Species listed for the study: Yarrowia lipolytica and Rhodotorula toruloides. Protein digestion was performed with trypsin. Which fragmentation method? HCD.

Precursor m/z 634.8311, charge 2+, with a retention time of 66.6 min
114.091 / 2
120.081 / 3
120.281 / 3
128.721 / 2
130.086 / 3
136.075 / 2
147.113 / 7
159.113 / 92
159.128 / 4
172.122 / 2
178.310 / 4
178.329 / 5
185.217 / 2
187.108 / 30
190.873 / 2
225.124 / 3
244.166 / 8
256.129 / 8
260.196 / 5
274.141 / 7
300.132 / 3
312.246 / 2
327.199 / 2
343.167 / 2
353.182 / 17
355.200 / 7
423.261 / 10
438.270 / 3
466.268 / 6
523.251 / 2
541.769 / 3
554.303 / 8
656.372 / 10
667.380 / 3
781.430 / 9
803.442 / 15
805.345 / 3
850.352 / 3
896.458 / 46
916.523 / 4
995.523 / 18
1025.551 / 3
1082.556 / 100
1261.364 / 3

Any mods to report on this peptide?
None to report.

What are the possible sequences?
SVSVDNLMYIK
Confidence in the match: 0.99

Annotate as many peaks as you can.
130.086 (y1-NH3); 136.075 (Imm-Y); 147.113 (y1); 159.113 (a2); 187.108 (b2); 256.129 (b3-H2O); 260.196 (y2); 274.141 (b3); 355.200 (b4-H2O); 423.261 (y3); 554.303 (y4); 667.380 (y5); 781.430 (y6); 896.458 (y7); 995.523 (y8); 1082.556 (y9)

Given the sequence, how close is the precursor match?
The calculated m/z is 634.8314, so the error is -0.5 ppm.

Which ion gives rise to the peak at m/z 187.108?
The peak at m/z 187.108 is assigned to b2, which represents the first 2 residues (SV), charge 1+.

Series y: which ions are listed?
y1, y2, y3, y4, y5, y6, y7, y8 and y9.